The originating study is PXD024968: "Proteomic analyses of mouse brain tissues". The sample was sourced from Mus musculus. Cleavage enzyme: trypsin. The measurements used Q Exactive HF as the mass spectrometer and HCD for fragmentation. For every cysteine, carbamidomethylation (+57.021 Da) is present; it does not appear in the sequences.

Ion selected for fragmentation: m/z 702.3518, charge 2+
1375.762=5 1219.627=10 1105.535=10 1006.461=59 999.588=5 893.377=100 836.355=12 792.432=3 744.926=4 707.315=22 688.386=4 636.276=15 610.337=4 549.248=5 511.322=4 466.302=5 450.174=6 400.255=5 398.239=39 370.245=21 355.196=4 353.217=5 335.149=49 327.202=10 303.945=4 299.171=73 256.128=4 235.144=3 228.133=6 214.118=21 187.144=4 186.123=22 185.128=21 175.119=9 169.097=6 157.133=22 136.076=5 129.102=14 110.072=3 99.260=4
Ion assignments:
y1 +R: 175.119
y2 +C: 335.149
y3 +D: 450.174
y4 +V: 549.248
y5 +S: 636.276
y6 +A: 707.315
y7 +E: 836.355
y8 +G: 893.377
y9 +L: 1006.461
y10 +V: 1105.535
b2 +AI: 185.128
b3 +N: 299.171
b4 +V: 398.239
b5 +L: 511.322
a2: 157.133
a4: 370.245
internal NV-CO: 186.123
internal NV: 214.118
internal IN: 228.133
internal INV: 327.202
First choice: AINVLGEASVDCR (prob. 99%)
PTMs: only the fixed ones | Theoretical neutral mass: 1402.6875 Da | Share of listed intensity explained: 84% | Cleavages seen: 11 of 12 | Source protein: Myosin-binding protein H (Mybph, P70402) | Order taken from the database: A1-I2